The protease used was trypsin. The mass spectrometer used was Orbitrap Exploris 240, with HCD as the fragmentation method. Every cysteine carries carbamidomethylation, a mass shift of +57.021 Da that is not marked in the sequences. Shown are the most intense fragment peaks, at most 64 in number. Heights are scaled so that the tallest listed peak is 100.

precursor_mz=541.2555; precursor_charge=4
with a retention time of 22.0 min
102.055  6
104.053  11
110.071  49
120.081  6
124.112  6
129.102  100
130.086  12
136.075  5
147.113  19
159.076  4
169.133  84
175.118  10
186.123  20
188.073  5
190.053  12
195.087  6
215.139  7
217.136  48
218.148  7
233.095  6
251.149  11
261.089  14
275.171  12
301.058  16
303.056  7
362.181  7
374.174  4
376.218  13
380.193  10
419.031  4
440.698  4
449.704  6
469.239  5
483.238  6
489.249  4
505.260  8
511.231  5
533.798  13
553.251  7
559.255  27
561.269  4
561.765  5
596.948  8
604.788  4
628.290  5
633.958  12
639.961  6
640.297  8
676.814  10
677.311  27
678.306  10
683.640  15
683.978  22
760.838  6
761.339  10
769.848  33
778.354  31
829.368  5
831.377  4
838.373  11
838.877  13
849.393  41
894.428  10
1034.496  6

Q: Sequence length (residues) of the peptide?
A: Residues: 22.

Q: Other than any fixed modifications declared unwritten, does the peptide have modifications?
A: None to report.

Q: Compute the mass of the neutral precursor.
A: (m/z − 1.00728) × 4 = 2160.993 Da.

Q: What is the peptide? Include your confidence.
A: LMELHGEGSSSGKATGDETGAK - 99%

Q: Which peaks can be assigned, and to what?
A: 102.055 is immonium E, 104.053 is immonium M, 110.071 is immonium H, 129.102 is y1-H2O, 130.086 is y1-NH3, 147.113 is y1, 159.076 is int. TG, 186.123 is int. GK, 195.087 is int. HG, 217.136 is a2, 218.148 is y2, 233.095 is int. ME-CO, 251.149 is int. LH, 261.089 is int. ME, 275.171 is y3, 362.181 is int. ELH-H2O, 374.174 is b3, 376.218 is y4, 380.193 is int. ELH, 469.239 is b4-H2O, 489.249 is y10(2+), 505.260 is y5, 511.231 is int. MELH, 553.251 is b17(3+), 559.255 is y18(3+), 561.269 is y12(2+), 561.765 is y12(2+) M+1, 596.948 is y19(3+), 604.788 is y13(2+), 639.961 is y20(3+), 640.297 is y20(3+) M+1, 676.814 is y15(2+), 677.311 is y7, 683.640 is y21(3+), 683.978 is y21(3+) M+1, 760.838 is y17-H2O(2+), 761.339 is y8-NH3, 769.848 is y17(2+), 778.354 is y8, 829.368 is b17(2+), 831.377 is y9-H2O, 838.373 is y18(2+), 838.877 is y18(2+) M+1, 849.393 is y9, 1034.496 is y11

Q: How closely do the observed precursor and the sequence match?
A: Theoretical m/z 541.2562; mass error -1.3 ppm.